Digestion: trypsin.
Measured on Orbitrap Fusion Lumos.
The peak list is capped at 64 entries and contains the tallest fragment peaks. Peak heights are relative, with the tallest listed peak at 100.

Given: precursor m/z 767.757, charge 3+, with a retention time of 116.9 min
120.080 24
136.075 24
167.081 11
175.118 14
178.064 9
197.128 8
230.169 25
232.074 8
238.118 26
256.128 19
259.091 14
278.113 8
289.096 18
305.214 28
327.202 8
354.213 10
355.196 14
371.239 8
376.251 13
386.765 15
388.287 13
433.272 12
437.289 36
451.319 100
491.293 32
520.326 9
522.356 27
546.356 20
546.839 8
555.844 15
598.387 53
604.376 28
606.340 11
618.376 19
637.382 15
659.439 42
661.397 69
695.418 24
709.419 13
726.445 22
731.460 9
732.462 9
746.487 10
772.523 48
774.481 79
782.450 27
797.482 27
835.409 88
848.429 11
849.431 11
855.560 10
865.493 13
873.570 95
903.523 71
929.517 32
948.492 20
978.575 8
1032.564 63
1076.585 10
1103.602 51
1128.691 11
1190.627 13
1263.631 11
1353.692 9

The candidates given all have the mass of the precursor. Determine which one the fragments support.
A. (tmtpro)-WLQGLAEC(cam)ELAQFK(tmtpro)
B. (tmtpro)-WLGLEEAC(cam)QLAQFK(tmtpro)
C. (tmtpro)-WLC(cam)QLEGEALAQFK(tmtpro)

The answer is B. Matches (b and y ions) = 7 for A, 12 for B and 7 for C.

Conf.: 99%
Interpreted peaks:
451.32	y1
598.39	y2
726.45	y3
797.48	y4
491.29	b1
604.38	b2
661.40	b3
774.48	b4
903.52	b5
1032.56	b6
1103.60	b7
1263.63	b8
709.42	y3-17
746.49	a4
232.07	int. AC(cam)
259.09	int. EE
289.10	int. C(cam)Q
120.08	imm. F
305.21	tag ion
Apparently also in the isolation window: (tmtpro)-ATENDIYNFFSPLNPVR (3+), giving y1 175.12, y3 371.24, b3 606.34, y6 695.42, y7 782.45, b5 835.41, y8 929.52, b6 948.49, y9 1076.59, y10 1190.63, y11 1353.69